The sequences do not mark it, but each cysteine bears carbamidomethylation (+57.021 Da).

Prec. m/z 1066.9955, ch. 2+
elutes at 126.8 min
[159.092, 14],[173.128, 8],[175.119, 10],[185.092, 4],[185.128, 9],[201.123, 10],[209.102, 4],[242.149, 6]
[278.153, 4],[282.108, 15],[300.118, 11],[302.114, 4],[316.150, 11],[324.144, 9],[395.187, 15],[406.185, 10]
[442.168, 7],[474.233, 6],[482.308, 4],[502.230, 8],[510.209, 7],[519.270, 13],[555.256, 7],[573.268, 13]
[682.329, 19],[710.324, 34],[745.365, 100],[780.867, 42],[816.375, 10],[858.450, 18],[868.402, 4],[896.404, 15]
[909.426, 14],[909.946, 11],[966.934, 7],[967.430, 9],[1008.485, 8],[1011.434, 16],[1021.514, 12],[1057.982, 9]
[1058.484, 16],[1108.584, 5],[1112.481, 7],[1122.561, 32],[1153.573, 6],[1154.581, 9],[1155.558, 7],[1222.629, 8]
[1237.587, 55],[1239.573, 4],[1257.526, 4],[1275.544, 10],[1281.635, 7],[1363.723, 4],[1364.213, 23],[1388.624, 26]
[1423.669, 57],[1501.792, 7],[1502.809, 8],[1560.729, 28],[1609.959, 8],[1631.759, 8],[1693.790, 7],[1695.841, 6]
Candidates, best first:
  SIDWAHWDTYIPELACR, 0.99
PTMs: only the fixed ones
Molecular formula: C97H137N25O28S
Precursor mass error: -1.0 ppm
Protein match: Uncharacterized protein (NEMVEDRAFT_v1g243529, A7S8B2)
Protein positions: 240-256
Protein's organism: Nematostella vectensis
Peptide ends: one end was not made by the enzyme
Peak labels:
[159.092, 14] imm. W,[173.128, 8] a2,[175.119, 10] y1,[185.092, 4] unassigned,[185.128, 9] int(LA),[201.123, 10] b2,[209.102, 4] int(AH),[242.149, 6] unassigned
[278.153, 4] unassigned,[282.108, 15] unassigned,[300.118, 11] unassigned,[302.114, 4] int(DW),[316.150, 11] b3,[324.144, 9] int(HW),[395.187, 15] unassigned,[406.185, 10] y3
[442.168, 7] unassigned,[474.233, 6] a4,[482.308, 4] unassigned,[502.230, 8] b4,[510.209, 7] int(DWAH),[519.270, 13] y4,[555.256, 7] b5-H2O,[573.268, 13] b5
[682.329, 19] a6,[710.324, 34] b6,[745.365, 100] y6,[780.867, 42] y12^2,[816.375, 10] unassigned,[858.450, 18] y7,[868.402, 4] unassigned,[896.404, 15] b7
[909.426, 14] y14^2,[909.946, 11] unassigned,[966.934, 7] y15^2,[967.430, 9] y15^2 isotope,[1008.485, 8] unassigned,[1011.434, 16] b8,[1021.514, 12] y8,[1057.982, 9] parent-H2O^2
[1058.484, 16] parent-NH3^2,[1108.584, 5] unassigned,[1112.481, 7] b9,[1122.561, 32] y9,[1153.573, 6] unassigned,[1154.581, 9] unassigned,[1155.558, 7] unassigned,[1222.629, 8] unassigned
[1237.587, 55] y10,[1239.573, 4] unassigned,[1257.526, 4] b10-H2O,[1275.544, 10] b10,[1281.635, 7] unassigned,[1363.723, 4] unassigned,[1364.213, 23] unassigned,[1388.624, 26] b11
[1423.669, 57] y11,[1501.792, 7] unassigned,[1502.809, 8] unassigned,[1560.729, 28] y12,[1609.959, 8] unassigned,[1631.759, 8] y13,[1693.790, 7] unassigned,[1695.841, 6] unassigned

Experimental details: Sampled organism(s): Nematostella vectensis. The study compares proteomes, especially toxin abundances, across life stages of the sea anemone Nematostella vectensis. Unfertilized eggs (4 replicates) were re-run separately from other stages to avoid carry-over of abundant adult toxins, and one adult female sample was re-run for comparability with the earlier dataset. Digested with trypsin. The mass spectrometer used was Q Exactive, with HCD as the fragmentation method.